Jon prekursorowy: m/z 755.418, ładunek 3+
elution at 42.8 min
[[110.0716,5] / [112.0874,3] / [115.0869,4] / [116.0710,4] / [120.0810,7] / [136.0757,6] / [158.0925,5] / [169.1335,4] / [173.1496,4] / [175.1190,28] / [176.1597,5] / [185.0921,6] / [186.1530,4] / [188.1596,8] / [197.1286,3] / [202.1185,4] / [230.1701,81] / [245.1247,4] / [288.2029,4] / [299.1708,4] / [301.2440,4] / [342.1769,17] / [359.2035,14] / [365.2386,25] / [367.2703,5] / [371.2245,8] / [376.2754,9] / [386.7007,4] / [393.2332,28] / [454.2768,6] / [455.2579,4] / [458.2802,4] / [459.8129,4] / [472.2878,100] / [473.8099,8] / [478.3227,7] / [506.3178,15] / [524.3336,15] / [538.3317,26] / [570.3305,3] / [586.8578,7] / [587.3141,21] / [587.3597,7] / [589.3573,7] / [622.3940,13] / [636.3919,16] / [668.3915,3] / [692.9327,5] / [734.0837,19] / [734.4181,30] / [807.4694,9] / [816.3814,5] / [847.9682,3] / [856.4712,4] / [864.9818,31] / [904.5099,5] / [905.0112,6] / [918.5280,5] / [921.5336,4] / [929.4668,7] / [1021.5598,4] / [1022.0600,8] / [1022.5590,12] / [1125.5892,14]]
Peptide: (+229.16)-YLM(+15.99)K(+229.16)EPVLNDDLPSR (prob. 0.99)
PTMs: a TMT 6/10/11-plex tag on the N-terminus, oxidation on M3 and a TMT 6/10/11-plex tag on K4
Elemental formula: C95[13C]8H168N22[15N]2O30S
Theoretical neutral mass: 2263.2288 Da
Bonds covered: 9 of 14
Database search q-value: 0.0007
Protein match: Dimethylaniline monooxygenase [N-oxide-forming] 2 (Fmo2, Q8K2I3)
Position in protein: 277-291
Protein's organism: Mus musculus
Observed mass: 2263.232 Da
Peaks accounted for:
472.2878  y4
230.1701  tag ion
734.4181  precursor-CH4SO+++ isotope
393.2332  b1
175.1190  y1
365.2386  a1
587.3141  y5
734.0837  precursor-CH4SO+++
342.1769  y3-NH3
506.3178  b2
359.2035  y3
1125.5892  y10
929.4668  y8
589.3573  b3-CH4SO
478.3227  a2
136.0757  imm(Y)
454.2768  y4-H2O
185.0921  int PS
158.0925  y1-NH3
816.3814  y7
455.2579  y4-NH3
169.1335  int PV-CO
245.1247  y2-NH3
112.0874  imm(R-NH3)
570.3305  b5++
197.1286  int PV
668.3915  b7++

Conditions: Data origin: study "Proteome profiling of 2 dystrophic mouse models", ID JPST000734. Organism(s): Mus musculus. The sample: strain: C57BL/6 background; material: tibialis anterior muscle; health: mixed: healthy and Duchenne muscular dystrophy models; multiplexed genotypes: wild type, mdx, mdx52 (3 mice each); fraction: IEF fraction 59. Proteolysis was carried out with trypsin. Which instrument and fragmentation? Q Exactive and HCD.